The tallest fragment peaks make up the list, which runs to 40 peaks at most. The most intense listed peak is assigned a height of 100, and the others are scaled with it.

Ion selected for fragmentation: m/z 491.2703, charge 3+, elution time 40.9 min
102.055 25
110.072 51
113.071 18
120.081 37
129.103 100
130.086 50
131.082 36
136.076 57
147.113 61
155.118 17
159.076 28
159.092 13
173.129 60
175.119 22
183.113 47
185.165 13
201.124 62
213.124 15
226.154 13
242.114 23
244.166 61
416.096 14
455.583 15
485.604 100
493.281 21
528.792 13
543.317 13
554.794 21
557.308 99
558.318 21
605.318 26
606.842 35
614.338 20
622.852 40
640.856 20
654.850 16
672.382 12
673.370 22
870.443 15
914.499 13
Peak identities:
* 147.11 = y1 +K
* 244.17 = y2 +P
* 543.32 = y5 +GEL
* 914.50 = y8 +GWK
* 493.28 = y9²⁺ +A
* 528.79 = y10²⁺ +A
* 557.31 = y11²⁺ +G
* 606.84 = y12²⁺ +V
* 159.08 = b2 +AS
* 129.10 = y1-H2O
* 130.09 = y1-NH3
* 226.15 = y2-H2O
* 242.11 = b3-H2O
* 131.08 = a2
* 102.06 = Imm-E
* 159.09 = Imm-W
Possible peptides: {"ASTVGAAGWKGELPK": "99%"}
Modified residues: none
Chemical formula: C66H106N18O20
Theoretical neutral mass: 1470.7831 Da
Error: +4.1 ppm
Taxon: Homo sapiens
Neutral mass: 1470.789 Da
Order not shown by the fragments: A1-S2, G8-K10, G11-L13

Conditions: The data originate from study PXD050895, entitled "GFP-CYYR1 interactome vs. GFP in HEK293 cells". The sample material stems from Homo sapiens. The sample: strain: HEK293; material: cell lysate; extract: GFP-Trap affinity pull-down. The peptides result from digestion with trypsin. Acquisition: HCD on Q Exactive HF-X.